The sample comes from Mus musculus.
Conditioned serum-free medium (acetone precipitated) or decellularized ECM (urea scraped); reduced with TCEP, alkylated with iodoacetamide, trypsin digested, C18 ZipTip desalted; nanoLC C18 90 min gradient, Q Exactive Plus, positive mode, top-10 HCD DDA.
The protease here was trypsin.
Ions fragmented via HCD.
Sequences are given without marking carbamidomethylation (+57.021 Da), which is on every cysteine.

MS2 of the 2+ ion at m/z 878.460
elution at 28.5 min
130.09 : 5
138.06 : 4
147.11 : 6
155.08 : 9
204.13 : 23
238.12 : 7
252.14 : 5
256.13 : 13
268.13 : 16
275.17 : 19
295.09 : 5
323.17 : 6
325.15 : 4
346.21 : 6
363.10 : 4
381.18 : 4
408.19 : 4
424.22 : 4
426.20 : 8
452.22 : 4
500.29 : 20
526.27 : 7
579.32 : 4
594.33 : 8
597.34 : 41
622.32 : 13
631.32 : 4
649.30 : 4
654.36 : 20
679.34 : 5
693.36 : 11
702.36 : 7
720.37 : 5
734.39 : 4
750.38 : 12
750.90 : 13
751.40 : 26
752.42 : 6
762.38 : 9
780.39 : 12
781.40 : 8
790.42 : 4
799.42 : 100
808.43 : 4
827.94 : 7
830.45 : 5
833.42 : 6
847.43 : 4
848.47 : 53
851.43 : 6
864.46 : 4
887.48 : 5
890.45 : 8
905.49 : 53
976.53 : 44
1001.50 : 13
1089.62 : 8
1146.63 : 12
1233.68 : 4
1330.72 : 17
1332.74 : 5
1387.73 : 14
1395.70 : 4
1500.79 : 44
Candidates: {"TGPP(+15.99)GPSGIAGPPGPPGAAGK": "medium, 75%"}
Neutral mass: 1754.905 Da
Peak assignments:
- y1-NH3, 130.09
- y1, 147.11
- GP internal, 155.08
- y2, 204.13
- b3-H2O, 238.12
- GPP internal, 252.14
- b3, 256.13
- GPP(+15.99) internal, 268.13
- y3, 275.17
- AGPP internal, 323.17
- GPP(+15.99)G internal, 325.15
- y4, 346.21
- b5-H2O, 408.19
- b5, 426.20
- PP(+15.99)GPS internal, 452.22
- y6, 500.29
- y7, 597.34
- b8-H2O, 649.30
- y8, 654.36
- y9-NH3, 734.39
- y18^2, 750.90
- b9-H2O, 762.38
- b9, 780.39
- y19-H2O^2, 790.42
- y19^2, 799.42
- y20^2, 827.94
- b10-H2O, 833.42
- y10, 848.47
- b10, 851.43
- y11, 905.49
- y12, 976.53
- y13, 1089.62
- y14, 1146.63
- y16, 1330.72
- y17, 1387.73
- y18, 1500.79